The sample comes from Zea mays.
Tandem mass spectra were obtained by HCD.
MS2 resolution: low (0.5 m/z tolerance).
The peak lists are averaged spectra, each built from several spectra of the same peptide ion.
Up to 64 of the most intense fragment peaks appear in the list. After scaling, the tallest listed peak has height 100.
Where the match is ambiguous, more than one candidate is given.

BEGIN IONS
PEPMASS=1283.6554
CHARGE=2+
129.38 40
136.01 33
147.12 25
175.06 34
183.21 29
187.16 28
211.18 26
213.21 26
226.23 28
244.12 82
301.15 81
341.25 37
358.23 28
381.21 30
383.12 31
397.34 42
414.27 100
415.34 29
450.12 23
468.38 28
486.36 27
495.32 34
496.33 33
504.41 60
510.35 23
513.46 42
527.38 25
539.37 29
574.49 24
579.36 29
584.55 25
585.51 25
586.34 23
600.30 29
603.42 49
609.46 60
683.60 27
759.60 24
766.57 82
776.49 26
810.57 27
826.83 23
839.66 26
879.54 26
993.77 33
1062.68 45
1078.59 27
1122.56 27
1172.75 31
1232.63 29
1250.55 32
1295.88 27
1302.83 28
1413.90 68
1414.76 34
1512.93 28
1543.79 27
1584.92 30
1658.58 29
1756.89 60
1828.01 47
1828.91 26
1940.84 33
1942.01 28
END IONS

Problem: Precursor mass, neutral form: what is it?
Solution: 2565.296 Da, from (m/z − 1.00728) × 2.

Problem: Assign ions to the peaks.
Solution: immonium Y 136.01, y1 147.12, b2-H2O 226.23, b2 244.12, b3 301.15, b4-NH3 397.34, b4 414.27, b4 M+1 415.34, y4-H2O 486.36, b5-H2O 495.32, y4 504.41, b5 513.46, y5-H2O 585.51, y5 603.42, b6-NH3 609.46, y6 766.57, b8 810.57, y7 879.54, y8 993.77, y9 1122.56, y10-H2O 1232.63, y10 1250.55, y11 1413.90, y11 M+1 1414.76, y12 1512.93, y14 1756.89, y15 1828.01, y15 M+1 1828.91, y16 1940.84, y16 M+1 1942.01

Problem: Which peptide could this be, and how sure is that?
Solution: NEGLVLLADEVYQENIYVDNKK (prob. 99%)

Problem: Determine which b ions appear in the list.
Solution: b2, b3, b4, b5 and b8.

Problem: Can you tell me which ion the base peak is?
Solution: Peak m/z 414.27 -> b4: the first 4 residues (NEGL), charge 1+.

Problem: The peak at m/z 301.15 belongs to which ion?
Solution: The peak at m/z 301.15 comes from b3, that is, the first 3 residues (NEG), charge 1+.

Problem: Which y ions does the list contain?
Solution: y1, y4, y5, y6, y7, y8, y9, y10, y11, y12, y14, y15 and y16.